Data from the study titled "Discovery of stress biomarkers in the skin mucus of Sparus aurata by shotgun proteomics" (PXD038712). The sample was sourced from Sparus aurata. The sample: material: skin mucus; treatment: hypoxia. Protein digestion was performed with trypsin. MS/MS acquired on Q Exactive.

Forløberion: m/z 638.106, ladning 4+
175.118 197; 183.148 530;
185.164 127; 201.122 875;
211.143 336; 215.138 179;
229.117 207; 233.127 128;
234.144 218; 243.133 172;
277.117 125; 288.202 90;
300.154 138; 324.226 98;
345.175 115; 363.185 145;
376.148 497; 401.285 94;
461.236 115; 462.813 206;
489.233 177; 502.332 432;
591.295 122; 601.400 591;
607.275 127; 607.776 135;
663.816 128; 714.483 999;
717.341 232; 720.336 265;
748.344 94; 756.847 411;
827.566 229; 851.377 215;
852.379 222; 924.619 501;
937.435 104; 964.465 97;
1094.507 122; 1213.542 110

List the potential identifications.
EDHAKQEVFELEGIPILVTLLR - 99%

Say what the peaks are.
714.483 [y6] | 201.122 [int. VT] | 601.400 [y5] | 183.148 [int. IP-CO] | 924.619 [y8] | 502.332 [y4] | 756.847 [b13 2+] | 211.143 [int. IP] | 827.566 [y7] | 229.117 [int. EV] | 462.813 [y8 2+] | 175.118 [y1] | 215.138 [int. TL] | 243.133 [int. EL] | 300.154 [int. LEG] | 607.776 [b10 2+ isotope] | 663.816 [b11 2+] | 607.275 [b10 2+] | 277.117 [int. FE] | 1213.542 [b10] | 937.435 [b8] | 324.226 [int. IPI] | 401.285 [y3] | 288.202 [y2]

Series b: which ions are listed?
b8, b10, b11 and b13.

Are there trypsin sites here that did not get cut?
No cut occurred after K5, so the count is 1.

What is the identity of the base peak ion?
Assignment for m/z 714.483: y6, i.e. the last 6 residues (LVTLLR), charge 1+.